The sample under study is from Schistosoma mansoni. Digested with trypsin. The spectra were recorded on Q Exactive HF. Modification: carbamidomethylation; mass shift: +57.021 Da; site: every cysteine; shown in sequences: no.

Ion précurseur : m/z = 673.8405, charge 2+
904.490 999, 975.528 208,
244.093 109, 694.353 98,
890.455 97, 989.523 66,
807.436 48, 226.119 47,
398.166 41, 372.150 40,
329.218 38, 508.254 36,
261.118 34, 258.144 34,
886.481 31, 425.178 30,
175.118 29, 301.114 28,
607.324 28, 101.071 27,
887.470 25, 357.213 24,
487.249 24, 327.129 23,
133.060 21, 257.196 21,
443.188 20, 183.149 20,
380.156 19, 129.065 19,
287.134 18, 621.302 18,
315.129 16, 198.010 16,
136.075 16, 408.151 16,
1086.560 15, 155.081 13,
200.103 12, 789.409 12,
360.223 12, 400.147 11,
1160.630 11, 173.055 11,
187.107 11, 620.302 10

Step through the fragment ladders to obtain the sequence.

The precursor appears at m/z 673.8405 with charge 2+; its neutral mass is 1345.666 Da.

y fragments, read from the C-terminus, starting with one water and one proton (19.018):
y1 175.118: +156.100 = R
y ion 508.254: +333.136 = a gap (could be F + W, in either order)
y ion 607.324: +99.070 = V
y ion 694.353: +87.029 = S
y ion 807.436: +113.083 = L/I
y ion 904.490: +97.054 = P
y ion 975.528: +71.038 = A
Step from the last y ion to MH+: 371.15 = a gap, not read here

b series, reading in from the N-terminus, initial value a proton (1.007):
b ion 129.065: +128.058 = a gap (could be Q, or A + G, in either order)
b ion 244.093: +115.028 = D
b ion 372.150: +128.057 = Q
b ion 443.188: +71.038 = A

So far the sequence reads [gap 128.058]DQAPLSV[gap 333.136]R, with masses in place of the unread parts. Read L as L or I.

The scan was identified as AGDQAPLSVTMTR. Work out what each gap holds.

Gap 128.058 -> AG (128.059)
Gap 333.136 -> TMT (333.136)
Whole peptide: calculated 1345.666 Da, measured 1345.666.

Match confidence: 0.99
Annotated peaks: 904.49 is y8, 975.53 is y9, 244.09 is b3, 694.35 is y6, 807.44 is y7, 372.15 is b4, 508.25 is y4, 886.48 is y8-H2O, 425.18 is b5-H2O, 175.12 is y1, 301.11 is int(GDQ), 607.32 is y5, 101.07 is a2, 887.47 is y8-NH3, 443.19 is b5, 129.07 is b2, 315.13 is int(DQA), 1086.56 is y10-NH3, 200.10 is int(QA), 173.06 is int(GD)
Likely interfering peptide: VSGLVTDNSINVK [z=2] - 187.11 is b2, 357.21 is b4, 360.22 is y3, 789.41 is y7, 890.46 is y8, 989.52 is y9